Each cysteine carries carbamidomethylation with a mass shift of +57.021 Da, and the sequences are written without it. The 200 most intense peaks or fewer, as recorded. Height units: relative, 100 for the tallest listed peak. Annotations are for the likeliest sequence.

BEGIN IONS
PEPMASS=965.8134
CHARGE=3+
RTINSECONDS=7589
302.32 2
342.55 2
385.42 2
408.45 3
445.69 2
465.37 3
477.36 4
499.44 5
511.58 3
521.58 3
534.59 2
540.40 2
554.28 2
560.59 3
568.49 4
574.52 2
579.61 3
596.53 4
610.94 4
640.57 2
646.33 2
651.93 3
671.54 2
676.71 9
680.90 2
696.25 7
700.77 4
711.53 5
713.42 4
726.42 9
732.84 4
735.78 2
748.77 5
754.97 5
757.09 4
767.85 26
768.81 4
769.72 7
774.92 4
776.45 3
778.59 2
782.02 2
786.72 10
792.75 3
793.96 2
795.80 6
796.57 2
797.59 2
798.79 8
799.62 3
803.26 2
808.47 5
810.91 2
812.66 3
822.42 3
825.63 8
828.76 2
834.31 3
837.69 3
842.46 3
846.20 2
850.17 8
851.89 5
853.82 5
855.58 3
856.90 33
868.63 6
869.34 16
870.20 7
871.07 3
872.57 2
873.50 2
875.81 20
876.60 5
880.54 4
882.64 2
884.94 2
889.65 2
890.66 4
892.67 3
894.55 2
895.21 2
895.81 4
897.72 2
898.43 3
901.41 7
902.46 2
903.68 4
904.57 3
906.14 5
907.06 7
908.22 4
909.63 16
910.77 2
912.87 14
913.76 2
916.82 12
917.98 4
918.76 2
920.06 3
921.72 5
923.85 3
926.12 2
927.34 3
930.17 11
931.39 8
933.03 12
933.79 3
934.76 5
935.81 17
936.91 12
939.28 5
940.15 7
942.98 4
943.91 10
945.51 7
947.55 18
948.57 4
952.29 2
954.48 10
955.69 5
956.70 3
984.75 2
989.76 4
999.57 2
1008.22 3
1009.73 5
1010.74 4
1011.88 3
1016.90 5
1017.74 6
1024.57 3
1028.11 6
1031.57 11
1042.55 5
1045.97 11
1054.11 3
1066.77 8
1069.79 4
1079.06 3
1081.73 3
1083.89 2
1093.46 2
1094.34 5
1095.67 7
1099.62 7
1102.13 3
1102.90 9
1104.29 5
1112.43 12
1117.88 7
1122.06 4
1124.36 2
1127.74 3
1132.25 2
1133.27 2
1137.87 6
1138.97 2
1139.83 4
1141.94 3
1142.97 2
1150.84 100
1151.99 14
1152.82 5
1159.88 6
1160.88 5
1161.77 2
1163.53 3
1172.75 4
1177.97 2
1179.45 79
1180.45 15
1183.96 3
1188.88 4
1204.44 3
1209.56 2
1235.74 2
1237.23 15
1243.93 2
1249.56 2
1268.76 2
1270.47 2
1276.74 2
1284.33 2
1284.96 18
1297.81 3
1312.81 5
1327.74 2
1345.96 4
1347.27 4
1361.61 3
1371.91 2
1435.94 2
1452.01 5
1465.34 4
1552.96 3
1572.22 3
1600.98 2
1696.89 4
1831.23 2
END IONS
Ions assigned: 726.42 -> y16^2, 786.72 -> y27^3 or b18^2, 856.90 -> y29^3, 869.34 -> y19^2, 875.81 -> y30^3, 933.03 -> y21^2, 943.91 -> b22^2, 1031.57 -> b12, 1045.97 -> y24^2, 1066.77 -> y12, 1150.84 -> y26^2, 1179.45 -> y27^2
Candidate: GLTGPIGPP[Oxidation]GPAGAP[Oxidation]GDKGEAGPSGPP[Oxidation]GPTGAR
Confidence: about even
Also possible: GLTGPIGP[Oxidation]PGPAGAP[Oxidation]GDKGEAGPSGPP[Oxidation]GPTGAR (less likely); GLTGPIGPP[Oxidation]GPAGAP[Oxidation]GDKGEAGPSGPPGP[Oxidation]TGAR (less likely)
The peaks do not settle the modification site.

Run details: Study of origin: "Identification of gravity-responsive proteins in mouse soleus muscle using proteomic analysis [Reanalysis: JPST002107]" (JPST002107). The sample was taken from Mus musculus. Recorded for this sample: strain: C57BL/6J; material: soleus muscle; treatment: hypergravity. Protease used: trypsin. Tandem mass spectra were obtained on LTQ Orbitrap Elite. Low-resolution MS/MS; allow 0.5 m/z on fragment masses.